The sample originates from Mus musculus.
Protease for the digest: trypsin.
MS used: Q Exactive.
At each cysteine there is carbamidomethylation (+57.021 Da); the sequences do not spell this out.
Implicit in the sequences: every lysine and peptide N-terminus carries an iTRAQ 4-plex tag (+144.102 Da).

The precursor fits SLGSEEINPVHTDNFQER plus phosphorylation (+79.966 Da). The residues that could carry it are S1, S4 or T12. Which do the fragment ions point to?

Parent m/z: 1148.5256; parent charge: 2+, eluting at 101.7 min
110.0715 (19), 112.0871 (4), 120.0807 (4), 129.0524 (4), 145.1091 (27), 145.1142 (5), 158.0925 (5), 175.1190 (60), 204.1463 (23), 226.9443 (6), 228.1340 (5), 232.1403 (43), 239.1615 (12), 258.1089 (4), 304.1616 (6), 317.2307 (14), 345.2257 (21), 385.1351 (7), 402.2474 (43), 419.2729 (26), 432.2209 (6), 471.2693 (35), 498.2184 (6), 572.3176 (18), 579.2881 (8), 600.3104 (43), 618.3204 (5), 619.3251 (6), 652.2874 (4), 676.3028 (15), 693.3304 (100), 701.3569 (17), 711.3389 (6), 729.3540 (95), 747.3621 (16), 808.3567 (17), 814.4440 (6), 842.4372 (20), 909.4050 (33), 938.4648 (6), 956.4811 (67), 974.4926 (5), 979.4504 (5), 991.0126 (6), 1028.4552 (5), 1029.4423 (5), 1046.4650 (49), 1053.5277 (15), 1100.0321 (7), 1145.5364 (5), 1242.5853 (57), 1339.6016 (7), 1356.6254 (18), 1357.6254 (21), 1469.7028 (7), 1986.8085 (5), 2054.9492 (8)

S4, not S1, is consistent with b1 at 232.1403, b2 at 345.2257 and b3 at 402.2474. The modification must be on S4, not on T12, to fit y7 at 909.4050, y8 at 1046.4650 and y10 at 1242.5853. Assigned site S4: SLGS[Phospho]EEINPVHTDNFQER.

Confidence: confident, 99%
Assigned peaks:
| m/z | ion |
|---|---|
| 110.0715 | imm. H |
| 112.0871 | imm. R-NH3 |
| 120.0807 | imm. F |
| 145.1091 | intact tag |
| 158.0925 | y1-NH3 |
| 175.1190 | y1 |
| 204.1463 | a1 |
| 228.1340 | int IN |
| 232.1403 | b1 |
| 258.1089 | int QE |
| 304.1616 | y2 |
| 317.2307 | a2 |
| 345.2257 | b2 |
| 402.2474 | b3 |
| 432.2209 | y3 |
| 471.2693 | b4-H3PO4 |
| 579.2881 | y4 |
| 600.3104 | b5-H3PO4 |
| 676.3028 | y5-NH3 |
| 693.3304 | y5 |
| 729.3540 | b6-H3PO4 |
| 808.3567 | y6 |
| 842.4372 | b7-H3PO4 |
| 909.4050 | y7 |
| 956.4811 | b8-H3PO4 |
| 1028.4552 | y8-H2O |
| 1029.4423 | y8-NH3 |
| 1046.4650 | y8 |
| 1053.5277 | b9-H3PO4 |
| 1145.5364 | y9 |
| 1242.5853 | y10 |
| 1339.6016 | y11-NH3 |
| 1356.6254 | y11 |
| 1357.6254 | y11 13C |
| 1469.7028 | y12 |